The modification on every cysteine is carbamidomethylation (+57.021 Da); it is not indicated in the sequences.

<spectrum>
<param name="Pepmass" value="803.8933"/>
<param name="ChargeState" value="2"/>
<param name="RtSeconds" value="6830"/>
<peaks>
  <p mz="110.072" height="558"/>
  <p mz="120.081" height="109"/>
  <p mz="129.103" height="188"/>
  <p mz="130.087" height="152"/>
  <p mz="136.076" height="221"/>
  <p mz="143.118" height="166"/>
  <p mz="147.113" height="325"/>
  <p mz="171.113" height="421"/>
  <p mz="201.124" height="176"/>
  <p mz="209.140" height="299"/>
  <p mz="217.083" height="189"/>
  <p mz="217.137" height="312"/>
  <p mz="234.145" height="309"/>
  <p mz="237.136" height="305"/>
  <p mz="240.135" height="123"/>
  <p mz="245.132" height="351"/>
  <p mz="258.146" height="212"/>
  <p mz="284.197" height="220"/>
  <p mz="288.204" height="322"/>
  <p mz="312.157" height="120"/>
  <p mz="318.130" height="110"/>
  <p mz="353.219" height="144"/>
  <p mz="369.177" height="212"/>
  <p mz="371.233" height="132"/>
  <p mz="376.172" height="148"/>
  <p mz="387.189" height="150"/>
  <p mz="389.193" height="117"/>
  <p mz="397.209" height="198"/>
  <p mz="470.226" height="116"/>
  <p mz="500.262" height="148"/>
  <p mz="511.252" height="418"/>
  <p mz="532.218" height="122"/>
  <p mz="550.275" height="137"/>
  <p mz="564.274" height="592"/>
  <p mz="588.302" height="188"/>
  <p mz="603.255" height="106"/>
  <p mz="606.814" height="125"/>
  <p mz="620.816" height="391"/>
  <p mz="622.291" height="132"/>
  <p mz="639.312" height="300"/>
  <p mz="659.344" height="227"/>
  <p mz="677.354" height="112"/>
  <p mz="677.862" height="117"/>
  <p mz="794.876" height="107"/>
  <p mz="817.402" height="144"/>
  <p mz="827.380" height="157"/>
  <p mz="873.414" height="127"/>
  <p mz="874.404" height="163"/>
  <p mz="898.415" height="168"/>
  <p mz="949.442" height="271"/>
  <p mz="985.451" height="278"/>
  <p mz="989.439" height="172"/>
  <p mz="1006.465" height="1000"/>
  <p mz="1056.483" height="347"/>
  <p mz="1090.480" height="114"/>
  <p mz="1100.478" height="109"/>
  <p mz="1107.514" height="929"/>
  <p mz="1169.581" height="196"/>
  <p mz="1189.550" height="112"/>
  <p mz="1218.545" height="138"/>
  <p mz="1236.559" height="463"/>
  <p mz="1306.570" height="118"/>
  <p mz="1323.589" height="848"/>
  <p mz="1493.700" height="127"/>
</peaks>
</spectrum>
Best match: LGLSETGFYQNYSK
P(correct): 0.99
Modified residues: none
Monoisotopic mass: 1605.7675 Da
Bonds covered: 12 of 13
Protein match: Serine/threonine-protein kinase Chk2 (CHEK2, A1EAT1)
Residues: 105-118
Protein's organism: Gallus gallus
Measured neutral mass: 1605.772 Da
Order not shown by the fragments: F8-Y9
Identified fragments: 120.081 imm F, 129.103 y1-H2O, 130.087 y1-NH3, 136.076 imm Y, 143.118 a2, 147.113 y1, 171.113 b2, 201.124 int LS, 217.083 int SE, 234.145 y2, 240.135 int GLS-H2O, 258.146 int GLS, 284.197 b3, 318.130 int SET, 353.219 b4-H2O, 371.233 b4, 387.189 int GLSE, 397.209 y3, 511.252 y4, 622.291 y5-NH3, 639.312 y5, 949.442 y7, 989.439 y8-NH3, 1006.465 y8, 1090.480 y9-NH3, 1107.514 y9, 1218.545 y10-H2O, 1236.559 y10, 1306.570 y11-NH3, 1323.589 y11, 1493.700 y13

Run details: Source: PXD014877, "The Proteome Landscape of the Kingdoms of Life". A survey of the proteomes of about 100 taxonomically diverse organisms from all kingdoms of life (bacteria, archaea, protists, fungi, plants, animals), measured with one standardized workflow using a microstructured chromatography column. Eukaryotic digests were split into 8 high-pH reversed-phase fractions, while prokaryotes were measured as single runs. The data are used to compare proteome composition across species and to train peptide property prediction. Sample details: organism: Gallus gallus; fraction: high-pH fraction 7. The protease used was trypsin. Measured on Q Exactive (HCD).